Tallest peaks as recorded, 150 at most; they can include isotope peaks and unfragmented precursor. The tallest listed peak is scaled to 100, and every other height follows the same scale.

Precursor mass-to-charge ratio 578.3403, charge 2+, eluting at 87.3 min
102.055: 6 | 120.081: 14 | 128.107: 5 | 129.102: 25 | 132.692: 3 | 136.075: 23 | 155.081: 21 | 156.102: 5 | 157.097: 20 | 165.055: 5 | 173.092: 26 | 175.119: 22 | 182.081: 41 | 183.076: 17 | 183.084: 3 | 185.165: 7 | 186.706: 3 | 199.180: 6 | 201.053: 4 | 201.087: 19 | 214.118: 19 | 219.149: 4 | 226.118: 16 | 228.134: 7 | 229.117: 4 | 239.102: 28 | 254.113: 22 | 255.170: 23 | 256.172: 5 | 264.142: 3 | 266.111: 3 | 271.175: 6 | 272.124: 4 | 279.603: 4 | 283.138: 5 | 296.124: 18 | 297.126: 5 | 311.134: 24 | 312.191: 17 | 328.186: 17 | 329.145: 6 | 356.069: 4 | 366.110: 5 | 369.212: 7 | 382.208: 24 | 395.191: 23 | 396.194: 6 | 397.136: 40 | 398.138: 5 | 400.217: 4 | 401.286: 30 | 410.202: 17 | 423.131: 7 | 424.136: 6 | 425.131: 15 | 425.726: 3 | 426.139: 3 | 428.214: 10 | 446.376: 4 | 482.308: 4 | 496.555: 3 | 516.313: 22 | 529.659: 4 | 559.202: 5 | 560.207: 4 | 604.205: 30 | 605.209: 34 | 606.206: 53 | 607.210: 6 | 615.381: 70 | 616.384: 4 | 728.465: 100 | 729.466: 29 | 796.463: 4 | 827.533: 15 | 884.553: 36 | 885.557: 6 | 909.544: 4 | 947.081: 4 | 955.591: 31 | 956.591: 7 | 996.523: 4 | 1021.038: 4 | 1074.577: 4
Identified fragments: 102.055 [a1], 129.102 [int. GV-CO], 157.097 [int. GV], 173.092 [a2], 175.119 [y1], 183.076 [b2-H2O], 201.087 [b2], 228.134 [int. AGV], 229.117 [int. DL], 254.113 [b3-H2O], 271.175 [y2-NH3], 272.124 [b3], 311.134 [b4-H2O], 328.186 [int. IVD], 329.145 [b4], 400.217 [a5], 401.286 [y3], 410.202 [b5-H2O], 428.214 [b5], 516.313 [y4], 615.381 [y5], 616.384 [y5 isotope], 728.465 [y6], 729.466 [y6 isotope], 827.533 [y7], 884.553 [y8], 885.557 [y8 isotope], 955.591 [y9], 956.591 [y9 isotope]
Match: EAAGVIVDLIR - confident, 99%
Modifications: none; Mass error: +0.1 ppm; Matched intensity: 50%; Backbone bonds with an ion: 8 of 10; From protein: RuvB-like helicase (Bma-ruvb-1, A0A1P6BMC2); Location: 69-79; Species: Brugia malayi

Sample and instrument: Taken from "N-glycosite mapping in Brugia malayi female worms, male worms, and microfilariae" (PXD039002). The sample is from Brugia malayi. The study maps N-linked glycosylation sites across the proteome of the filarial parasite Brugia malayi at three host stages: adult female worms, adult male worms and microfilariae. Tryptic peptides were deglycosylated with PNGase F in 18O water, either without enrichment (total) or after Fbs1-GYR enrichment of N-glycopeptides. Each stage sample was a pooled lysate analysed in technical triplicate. Experimental condition: material: whole worms; time: adult female; treatment: PNGase F deglycosylation in 18O water; extract: total tryptic peptides (no enrichment). Proteolytic enzyme: trypsin. The peptide ions were fragmented by HCD; the mass spectrometer was Q Exactive.